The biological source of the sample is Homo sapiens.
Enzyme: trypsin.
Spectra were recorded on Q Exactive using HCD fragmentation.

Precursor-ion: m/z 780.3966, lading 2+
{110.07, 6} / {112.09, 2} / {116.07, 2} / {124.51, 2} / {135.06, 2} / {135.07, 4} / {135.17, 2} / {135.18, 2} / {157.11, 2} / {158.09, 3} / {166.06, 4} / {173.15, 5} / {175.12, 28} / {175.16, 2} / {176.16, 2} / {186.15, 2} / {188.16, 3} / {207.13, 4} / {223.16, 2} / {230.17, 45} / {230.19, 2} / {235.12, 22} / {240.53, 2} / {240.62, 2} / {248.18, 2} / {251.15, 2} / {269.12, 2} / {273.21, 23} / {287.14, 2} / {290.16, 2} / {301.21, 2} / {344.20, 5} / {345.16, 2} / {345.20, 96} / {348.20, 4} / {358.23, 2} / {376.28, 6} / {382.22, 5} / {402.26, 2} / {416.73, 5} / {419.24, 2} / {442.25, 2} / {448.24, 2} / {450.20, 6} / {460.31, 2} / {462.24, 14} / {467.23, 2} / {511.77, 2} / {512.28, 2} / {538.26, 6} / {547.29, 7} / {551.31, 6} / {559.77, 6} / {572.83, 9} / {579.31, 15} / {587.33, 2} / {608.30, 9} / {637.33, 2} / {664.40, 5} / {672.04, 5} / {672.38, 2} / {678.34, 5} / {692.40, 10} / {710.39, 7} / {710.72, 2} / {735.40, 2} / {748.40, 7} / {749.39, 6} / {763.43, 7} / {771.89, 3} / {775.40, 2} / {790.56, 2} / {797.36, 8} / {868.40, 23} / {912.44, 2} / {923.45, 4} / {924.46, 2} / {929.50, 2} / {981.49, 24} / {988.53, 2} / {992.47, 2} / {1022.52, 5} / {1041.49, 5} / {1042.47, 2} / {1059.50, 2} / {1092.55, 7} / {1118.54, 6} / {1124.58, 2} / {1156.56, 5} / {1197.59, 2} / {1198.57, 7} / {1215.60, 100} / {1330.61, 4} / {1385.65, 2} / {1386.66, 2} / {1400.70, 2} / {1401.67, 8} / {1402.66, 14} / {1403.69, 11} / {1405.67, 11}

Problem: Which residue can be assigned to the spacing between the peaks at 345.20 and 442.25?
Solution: The match is proline (P): gap 97.05, residue mass 97.05.

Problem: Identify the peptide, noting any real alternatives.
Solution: (tmt)-DPHLAC(cam)VAYER - 99%

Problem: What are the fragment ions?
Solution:
m/z 1215.60: y10
m/z 345.20: b1
m/z 230.17: intact tag
m/z 175.12: y1
m/z 981.49: y8
m/z 868.40: y7
m/z 235.12: internal-PH
m/z 579.31: b3
m/z 462.24: b6^2+
m/z 692.40: b4
m/z 608.30: y10^2+
m/z 797.36: y6
m/z 547.29: b8^2+
m/z 763.43: b5
m/z 1198.57: y10-NH3
m/z 551.31: a3
m/z 1118.54: y9
m/z 559.77: y9^2+
m/z 538.26: y4
m/z 450.20: y3-NH3
m/z 110.07: imm H
m/z 678.34: internal-PHLAC(cam)V
m/z 382.22: b5^2+
m/z 1022.52: b7
m/z 664.40: a4
m/z 207.13: internal-PH-CO
m/z 348.20: internal-PHL
m/z 771.89: parent-NH3^2+
m/z 158.09: y1-NH3
m/z 419.24: internal-PHLA
m/z 442.25: b2
m/z 287.14: y2-NH3
m/z 467.23: y3
m/z 112.09: imm R-NH3
m/z 637.33: y5
m/z 223.16: internal-HL-CO
m/z 251.15: internal-HL
m/z 511.77: b7^2+
m/z 157.11: y1-H2O
m/z 1197.59: y10-H2O
m/z 345.16: internal-LAC(cam)

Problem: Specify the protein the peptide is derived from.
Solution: Clathrin heavy chain 2 (CLTCL1, P53675), residues 913 to 923; the same sequence is also encoded elsewhere (other genes: 1).